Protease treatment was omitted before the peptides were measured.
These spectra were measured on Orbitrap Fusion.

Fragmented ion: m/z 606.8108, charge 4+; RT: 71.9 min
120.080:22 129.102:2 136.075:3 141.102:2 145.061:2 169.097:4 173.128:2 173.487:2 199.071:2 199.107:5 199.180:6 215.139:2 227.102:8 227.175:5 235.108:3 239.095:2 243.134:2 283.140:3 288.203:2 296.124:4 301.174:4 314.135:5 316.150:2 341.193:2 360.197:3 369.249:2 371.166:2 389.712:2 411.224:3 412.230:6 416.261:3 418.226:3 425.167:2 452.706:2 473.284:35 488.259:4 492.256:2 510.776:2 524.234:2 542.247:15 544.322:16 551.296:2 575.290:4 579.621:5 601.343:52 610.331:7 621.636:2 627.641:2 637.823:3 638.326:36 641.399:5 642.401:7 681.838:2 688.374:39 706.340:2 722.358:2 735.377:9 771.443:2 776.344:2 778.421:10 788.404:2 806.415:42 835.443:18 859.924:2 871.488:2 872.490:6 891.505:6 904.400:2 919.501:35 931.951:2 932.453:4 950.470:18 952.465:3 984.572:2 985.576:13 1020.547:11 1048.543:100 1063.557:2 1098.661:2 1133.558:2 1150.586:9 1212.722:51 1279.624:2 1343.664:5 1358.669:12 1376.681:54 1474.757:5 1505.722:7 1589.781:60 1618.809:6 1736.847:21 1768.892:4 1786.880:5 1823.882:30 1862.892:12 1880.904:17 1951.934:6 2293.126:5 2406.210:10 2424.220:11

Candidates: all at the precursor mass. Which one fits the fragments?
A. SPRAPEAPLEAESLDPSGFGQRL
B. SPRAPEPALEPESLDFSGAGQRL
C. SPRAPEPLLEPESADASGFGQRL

Answer: B, SPRAPEPALEPESLDFSGAGQRL.

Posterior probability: 0.99
Assigned peaks: {"288.203": "y2 +RL", "416.261": "y3 +Q", "473.284": "y4 +G", "544.322": "y5 +A", "601.343": "y6 +G", "301.174": "y6^2", "688.374": "y7 +S", "835.443": "y8 +F", "418.226": "y8^2", "950.470": "y9 +D", "1063.557": "y10 +L", "1150.586": "y11 +S", "1279.624": "y12 +E", "1376.681": "y13 +P", "1505.722": "y14 +E", "1618.809": "y15 +L", "341.193": "b3 +SPR", "412.230": "b4 +A", "638.326": "b6 +PE", "735.377": "b7 +P", "806.415": "b8 +A", "919.501": "b9 +L", "1048.543": "b10 +E", "637.823": "b12^2 +PE", "1474.757": "b14 +SL", "1589.781": "b15 +D", "1736.847": "b16 +F", "1823.882": "b17 +S", "1880.904": "b18 +G", "1951.934": "b19 +A", "2293.126": "b22 +GQR", "932.453": "y9-H2O", "1133.558": "y11-NH3", "1358.669": "y13-H2O", "1768.892": "y17-H2O", "492.256": "b5-NH3", "788.404": "b8-H2O", "1343.664": "b13-H2O", "859.924": "b16-H2O^2", "1862.892": "b18-H2O", "931.951": "b18-H2O^2", "610.331": "a6", "778.421": "a8", "891.505": "a9", "1020.547": "a10", "2424.220": "parent", "141.102": "internal AP-CO", "145.061": "internal SG", "169.097": "internal AP", "199.107": "internal PE-CO", "215.139": "internal LE-CO", "227.102": "internal PE", "235.108": "internal FS", "243.134": "internal LE", "296.124": "internal PES-H2O", "314.135": "internal PES", "316.150": "internal SLD", "411.224": "internal EPAL", "542.247": "internal PESLD", "551.296": "internal PRAPE", "120.080": "immonium F"}